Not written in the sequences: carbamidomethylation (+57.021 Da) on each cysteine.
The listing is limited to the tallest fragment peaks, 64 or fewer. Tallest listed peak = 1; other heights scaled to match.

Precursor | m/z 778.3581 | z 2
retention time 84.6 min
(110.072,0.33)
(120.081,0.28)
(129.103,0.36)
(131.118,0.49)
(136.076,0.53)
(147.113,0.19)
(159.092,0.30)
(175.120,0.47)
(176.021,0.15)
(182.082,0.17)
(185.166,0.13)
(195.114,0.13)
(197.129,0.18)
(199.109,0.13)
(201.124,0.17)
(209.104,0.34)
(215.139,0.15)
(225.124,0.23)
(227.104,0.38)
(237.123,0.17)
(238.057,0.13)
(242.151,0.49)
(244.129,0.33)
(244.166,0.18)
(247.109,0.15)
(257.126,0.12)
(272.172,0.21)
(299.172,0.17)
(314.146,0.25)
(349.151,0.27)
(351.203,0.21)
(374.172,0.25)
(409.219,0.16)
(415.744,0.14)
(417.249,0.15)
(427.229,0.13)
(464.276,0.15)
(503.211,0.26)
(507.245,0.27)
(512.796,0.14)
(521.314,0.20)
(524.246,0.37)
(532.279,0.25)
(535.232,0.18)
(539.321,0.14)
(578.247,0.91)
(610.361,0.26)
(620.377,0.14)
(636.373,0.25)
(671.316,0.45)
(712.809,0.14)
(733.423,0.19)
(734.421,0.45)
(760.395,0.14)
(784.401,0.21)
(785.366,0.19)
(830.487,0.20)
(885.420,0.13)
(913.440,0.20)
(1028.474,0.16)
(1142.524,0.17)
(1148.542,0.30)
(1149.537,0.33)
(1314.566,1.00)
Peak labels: y1 = 175.120, y4 = 524.246, y5 = 671.316, y6 = 784.401, y7 = 913.440, y8 = 1028.474, y9 = 1142.524, y11 = 1314.566, b2 = 242.151, b3 = 299.172, y12-H2O++ = 712.809, b2-NH3 = 225.124, imm(F) = 120.081, imm(Y) = 136.076
Possible sequences:
1. LQGDNDEIFGYER 99%
Modifications: none
Theoretical neutral mass: 1554.6951 Da
Precursor error: +4.2 ppm
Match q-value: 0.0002
From protein: Fibrillar collagen NC1 domain-containing protein (NEMVEDRAFT_v1g184625, A7S1U4)
Protein's organism: Nematostella vectensis
Residues the ladder does not order: L1-Q2, G10-E12

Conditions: Sample organism: Nematostella vectensis. The study asks how abiotic stress affects venom (toxin) production in the sea anemone Nematostella vectensis from populations along a latitudinal cline. For proteomics, female polyps from a Massachusetts and a North Carolina population were exposed to a combined stress (heat, salinity, UV) or kept at control conditions, and their proteomes were compared by label-free quantification, with control and stress samples run in pairs and technical triplicates. Recorded for this sample: material: whole polyps (3 females pooled); strain: North Carolina population; treatment: control (20 °C, normal conditions). The enzyme used for digestion was trypsin. Instrument used: Q Exactive. Fragmentation used: HCD.